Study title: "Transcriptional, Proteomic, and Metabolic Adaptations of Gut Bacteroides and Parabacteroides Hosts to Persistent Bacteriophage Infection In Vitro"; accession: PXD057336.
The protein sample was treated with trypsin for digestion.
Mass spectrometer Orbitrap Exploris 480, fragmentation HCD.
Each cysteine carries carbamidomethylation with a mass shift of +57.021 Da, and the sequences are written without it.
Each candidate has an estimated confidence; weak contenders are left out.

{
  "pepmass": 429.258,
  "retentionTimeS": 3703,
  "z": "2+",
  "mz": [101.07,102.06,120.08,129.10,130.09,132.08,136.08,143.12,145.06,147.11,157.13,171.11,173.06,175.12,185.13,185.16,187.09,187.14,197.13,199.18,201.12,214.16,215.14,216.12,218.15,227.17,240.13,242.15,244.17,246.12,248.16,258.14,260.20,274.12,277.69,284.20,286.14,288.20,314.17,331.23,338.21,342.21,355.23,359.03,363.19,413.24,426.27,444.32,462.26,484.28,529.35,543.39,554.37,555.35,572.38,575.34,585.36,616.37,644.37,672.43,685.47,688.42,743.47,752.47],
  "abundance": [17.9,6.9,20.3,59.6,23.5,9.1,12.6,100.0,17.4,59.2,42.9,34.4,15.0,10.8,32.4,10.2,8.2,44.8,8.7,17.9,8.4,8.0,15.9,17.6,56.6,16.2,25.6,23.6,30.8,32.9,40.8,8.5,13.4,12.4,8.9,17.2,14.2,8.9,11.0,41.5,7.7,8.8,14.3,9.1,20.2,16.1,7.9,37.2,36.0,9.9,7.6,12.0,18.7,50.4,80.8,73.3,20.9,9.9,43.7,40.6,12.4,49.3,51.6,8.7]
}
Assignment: DGIQLIAK, probability 0.99
Cleavages seen: 6 of 7
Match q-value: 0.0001
Residues whose order the peaks leave open: D1-G2
Assigned peaks: {"imm(Q)": 101.07, "y1-H2O": 129.10, "y1-NH3": 130.09, "a2": 145.06, "y1": 147.11, "b2": 173.06, "y2-NH3": 201.12, "y2": 218.15, "a3": 258.14, "b3": 286.14, "y3": 331.23, "internal IQL": 355.23, "internal QLIA": 426.27, "y4": 444.32, "y5-NH3": 555.35, "y5": 572.38, "y6": 685.47}